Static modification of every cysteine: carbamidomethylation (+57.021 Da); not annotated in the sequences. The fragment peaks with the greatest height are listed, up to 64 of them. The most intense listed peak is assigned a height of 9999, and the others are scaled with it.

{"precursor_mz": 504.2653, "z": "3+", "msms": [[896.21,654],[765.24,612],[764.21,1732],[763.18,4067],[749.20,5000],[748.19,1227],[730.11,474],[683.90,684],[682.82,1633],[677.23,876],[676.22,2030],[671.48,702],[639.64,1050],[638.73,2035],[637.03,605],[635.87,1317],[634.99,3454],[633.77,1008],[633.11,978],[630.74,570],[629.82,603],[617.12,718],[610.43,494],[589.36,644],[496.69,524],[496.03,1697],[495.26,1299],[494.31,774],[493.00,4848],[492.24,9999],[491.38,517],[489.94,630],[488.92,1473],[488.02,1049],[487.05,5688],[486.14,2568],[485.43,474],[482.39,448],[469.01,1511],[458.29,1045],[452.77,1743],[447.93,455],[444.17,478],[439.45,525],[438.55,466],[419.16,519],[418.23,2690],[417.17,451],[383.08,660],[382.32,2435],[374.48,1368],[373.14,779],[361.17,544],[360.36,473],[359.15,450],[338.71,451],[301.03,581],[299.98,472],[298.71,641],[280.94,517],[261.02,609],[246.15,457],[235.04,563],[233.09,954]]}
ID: SFAAEEISSMVLVK, 99%
Mods: none
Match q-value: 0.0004
Neutral mass: 1509.774 Da
Order not fixed by the main ion series: S1-F2, A3-E6
Annotation:
b2	235.04
y2	246.15
y3	359.15
b7^2+	374.48
y7^2+	382.32
b8^2+	418.23
b9-H2O^2+	452.77
y4	458.29
y5	589.36
b6-H2O	617.12
b12^2+	633.77
b6	634.99
b6 isotope	635.87
y12^2+	638.73
y6	676.22
y6 isotope	677.23
b13^2+	682.82
b7	748.19
y7	763.18
y7 isotope	764.21

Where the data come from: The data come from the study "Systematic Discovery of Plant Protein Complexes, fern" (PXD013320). The sample was sourced from Ceratopteris richardii. The sample: run type: fraction series; material: frond extract; extract: native extract, size exclusion chromatography. The digesting enzyme was trypsin. Acquisition instrument: Orbitrap Fusion. Low-resolution MS/MS; allow 0.5 m/z on fragment masses.